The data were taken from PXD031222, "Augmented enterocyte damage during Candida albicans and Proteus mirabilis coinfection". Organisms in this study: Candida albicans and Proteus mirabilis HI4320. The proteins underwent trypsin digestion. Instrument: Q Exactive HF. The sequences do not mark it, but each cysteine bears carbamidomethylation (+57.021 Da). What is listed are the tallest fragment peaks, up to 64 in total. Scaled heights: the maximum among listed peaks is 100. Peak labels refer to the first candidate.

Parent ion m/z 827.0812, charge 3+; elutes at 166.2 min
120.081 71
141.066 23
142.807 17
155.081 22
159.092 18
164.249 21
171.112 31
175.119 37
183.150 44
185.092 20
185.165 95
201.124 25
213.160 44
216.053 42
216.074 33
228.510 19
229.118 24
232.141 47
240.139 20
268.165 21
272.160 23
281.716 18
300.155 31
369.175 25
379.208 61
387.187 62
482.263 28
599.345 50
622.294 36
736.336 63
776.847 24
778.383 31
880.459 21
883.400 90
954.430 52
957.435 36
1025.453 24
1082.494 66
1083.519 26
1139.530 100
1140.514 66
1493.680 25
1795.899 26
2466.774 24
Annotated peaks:
| m/z | ion |
|---|---|
| 1139.530 | y11 |
| 185.165 | a2 |
| 883.400 | y7 |
| 120.081 | Imm-F |
| 1082.494 | y10 |
| 736.336 | y6 |
| 387.187 | internal SALD |
| 379.208 | y3 |
| 954.430 | y8 |
| 599.345 | b6 |
| 232.141 | y2 |
| 213.160 | b2 |
| 175.119 | y1 |
| 622.294 | y5 |
| 300.155 | internal ALD |
| 171.112 | internal LG |
| 201.124 | internal LD-CO |
| 229.118 | internal LD |
| 272.160 | internal SAL |
| 155.081 | internal GP |
| 268.165 | internal GPL |
ID: IVSALDIMTEGPLGGAAFNNEFGR
P(correct): 0.90
Modified residues: none | Formula: C109H171N29O35S | Calculated monoisotopic mass: 2478.2213 Da | Mass error: +0.2 ppm | Protein: Phosphoribosylformylglycinamidine synthase (purL, B4EZW3) | Protein's organism: Proteus mirabilis | Observed mass: 2478.222 Da | Order taken from the database: I1-V2, S3-D6, I7-L13, G15-A16, N20-E21